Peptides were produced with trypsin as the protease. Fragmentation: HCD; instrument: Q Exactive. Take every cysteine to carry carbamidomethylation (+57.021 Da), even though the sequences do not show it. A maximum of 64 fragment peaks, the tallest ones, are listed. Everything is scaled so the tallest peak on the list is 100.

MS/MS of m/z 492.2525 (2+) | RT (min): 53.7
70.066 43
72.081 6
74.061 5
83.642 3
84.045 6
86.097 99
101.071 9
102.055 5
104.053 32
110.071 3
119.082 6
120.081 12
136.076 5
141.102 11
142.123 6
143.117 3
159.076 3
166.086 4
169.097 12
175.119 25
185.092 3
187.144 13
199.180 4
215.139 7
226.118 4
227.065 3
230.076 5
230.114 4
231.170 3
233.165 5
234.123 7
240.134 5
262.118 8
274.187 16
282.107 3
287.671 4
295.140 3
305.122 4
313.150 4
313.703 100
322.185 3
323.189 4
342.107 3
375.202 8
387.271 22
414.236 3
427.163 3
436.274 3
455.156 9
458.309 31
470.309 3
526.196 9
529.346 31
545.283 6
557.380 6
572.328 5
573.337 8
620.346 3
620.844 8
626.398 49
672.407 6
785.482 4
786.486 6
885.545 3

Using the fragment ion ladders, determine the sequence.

Precursor m/z 492.2525 at 2+ works out to 982.490 Da neutral mass.

Take water plus a proton (19.018) as the start and read the y series from the C-terminus:
y1 175.119: +156.101 = R
y2 274.187: +99.068 = V
y3 387.271: +113.084 = L/I
y4 458.309: +71.038 = A
y5 529.346: +71.037 = A
y6 626.398: +97.052 = P
From: last y ion; to: whole peptide (MH+); difference: 357.10 = unidentified residues

b series read N-terminus first; origin at a proton (1.007):
b 227.065: +226.058 = unidentified residues
b 455.156: +228.091 = a gap (could be M + P, or N + N, in either order)
b 526.196: +71.040 = A

Between the cleavages of b 227.065 and y 626.398, by the precursor mass: 131.04 = M

What the steps support is (226.058 Da)MPAALVR; they leave the rest open. Leu and Ile weigh the same, so both are written L.

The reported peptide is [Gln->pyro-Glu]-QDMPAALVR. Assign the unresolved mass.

[Gln->pyro-Glu]-QD weighs 226.059, for the gap of 226.058.
The peptide's calculated mass is 982.491 Da.

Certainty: 0.99
Peaks accounted for: 313.703 is y6++; 86.097 is L/I immonium; 626.398 is y6; 70.066 is P immonium; 104.053 is M immonium; 529.346 is y5; 458.309 is y4; 175.119 is y1; 387.271 is y3; 274.187 is y2; 169.097 is int(PA); 141.102 is int(PA-CO); 101.071 is Q immonium; 455.156 is b4; 526.196 is b5; 72.081 is V immonium; 84.045 is a1; 240.134 is int(PAA); 427.163 is a4; 227.065 is b2